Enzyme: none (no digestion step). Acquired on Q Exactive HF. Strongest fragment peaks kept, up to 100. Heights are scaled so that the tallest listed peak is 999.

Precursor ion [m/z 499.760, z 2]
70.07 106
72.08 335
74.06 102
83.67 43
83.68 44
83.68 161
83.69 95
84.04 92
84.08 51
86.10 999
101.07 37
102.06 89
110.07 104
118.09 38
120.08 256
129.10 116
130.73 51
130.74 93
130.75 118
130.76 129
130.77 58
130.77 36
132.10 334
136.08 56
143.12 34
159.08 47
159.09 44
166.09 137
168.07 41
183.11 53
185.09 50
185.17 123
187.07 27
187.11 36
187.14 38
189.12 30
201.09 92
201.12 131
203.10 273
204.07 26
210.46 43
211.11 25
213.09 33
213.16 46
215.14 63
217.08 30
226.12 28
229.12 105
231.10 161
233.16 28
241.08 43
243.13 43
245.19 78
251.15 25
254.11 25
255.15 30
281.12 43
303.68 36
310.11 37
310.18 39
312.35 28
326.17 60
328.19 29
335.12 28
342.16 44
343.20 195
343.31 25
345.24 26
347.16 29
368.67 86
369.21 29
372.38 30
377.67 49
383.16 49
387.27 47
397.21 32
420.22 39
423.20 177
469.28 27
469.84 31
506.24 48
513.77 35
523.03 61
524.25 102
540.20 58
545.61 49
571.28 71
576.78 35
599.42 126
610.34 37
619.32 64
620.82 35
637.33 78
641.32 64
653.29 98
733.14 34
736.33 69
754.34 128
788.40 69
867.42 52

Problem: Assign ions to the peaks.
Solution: 132.10 y1, 245.19 y2, 231.10 b2, 540.20 b5, 653.29 b6, 754.34 b7, 377.67 b7++, 867.42 b8, 213.09 b2-H2O, 736.33 b7-H2O, 368.67 b7-H2O++, 74.06 a1, 203.10 a2, 310.11 int GDH, 423.20 int GDHL, 84.04 immonium E-H2O, 86.10 immonium L/I, 102.06 immonium E, 110.07 immonium H

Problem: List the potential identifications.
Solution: TEGDHLTLL 0.95

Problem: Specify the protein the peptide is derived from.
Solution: ATP-dependent RNA helicase DHX8 (DHX8, Q14562), residues 1038 to 1046.

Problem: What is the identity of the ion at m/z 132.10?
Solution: The ion at m/z 132.10 is y1, corresponding to the last residue (L), charge 1+.

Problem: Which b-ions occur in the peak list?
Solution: b2, b5, b6, b7 and b8.